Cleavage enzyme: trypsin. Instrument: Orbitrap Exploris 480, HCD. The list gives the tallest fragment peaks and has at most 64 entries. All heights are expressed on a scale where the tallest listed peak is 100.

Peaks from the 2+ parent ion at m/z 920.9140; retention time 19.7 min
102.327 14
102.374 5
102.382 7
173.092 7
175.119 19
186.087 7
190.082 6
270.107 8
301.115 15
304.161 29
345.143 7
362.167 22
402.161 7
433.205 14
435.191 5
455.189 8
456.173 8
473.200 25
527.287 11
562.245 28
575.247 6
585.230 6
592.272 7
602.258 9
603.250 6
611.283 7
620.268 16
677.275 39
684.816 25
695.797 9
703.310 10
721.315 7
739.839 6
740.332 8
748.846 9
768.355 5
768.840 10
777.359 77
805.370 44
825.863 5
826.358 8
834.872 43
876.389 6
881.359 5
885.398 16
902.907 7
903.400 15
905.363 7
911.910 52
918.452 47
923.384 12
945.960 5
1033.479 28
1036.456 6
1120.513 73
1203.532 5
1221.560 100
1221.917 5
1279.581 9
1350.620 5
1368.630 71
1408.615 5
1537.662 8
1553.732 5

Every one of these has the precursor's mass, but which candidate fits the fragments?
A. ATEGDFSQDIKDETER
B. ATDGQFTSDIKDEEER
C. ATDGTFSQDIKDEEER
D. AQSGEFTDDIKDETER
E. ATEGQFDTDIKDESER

Option B: ATDGQFTSDIKDEEER. b and y ions that find a matching peak: 7 for A, 26 for B, 20 for C, 13 for D and 6 for E.

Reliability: 0.99
Identified fragments: y1 (175.119); y2 (304.161); y3 (433.205); y4 (562.245); y5 (677.275); y6 (805.370); y7 (918.452); y8 (1033.479); y9 (1120.513); y10 (1221.560); y10²⁺ (611.283); y11 (1368.630); y11²⁺ (684.816); y12²⁺ (748.846); y13²⁺ (777.359); y14²⁺ (834.872); y15²⁺ (885.398); b2 (173.092); b4 (345.143); b5 (473.200); b6 (620.268); b7 (721.315); b10 (1036.456); b12 (1279.581); b13 (1408.615); b14 (1537.662); y11-H2O (1350.620); y12-H2O²⁺ (739.839); y12-NH3²⁺ (740.332); y13-H2O²⁺ (768.355); y13-NH3²⁺ (768.840); y14-H2O²⁺ (825.863); y14-NH3²⁺ (826.358); y15-H2O²⁺ (876.389); b3-H2O (270.107); b5-H2O (455.189); b5-NH3 (456.173); b6-H2O (602.258); b7-H2O (703.310); b9-H2O (905.363); a6 (592.272); precursor-H2O²⁺ (911.910); internal GQ (186.087); internal DGQ (301.115); internal TDGQ (402.161)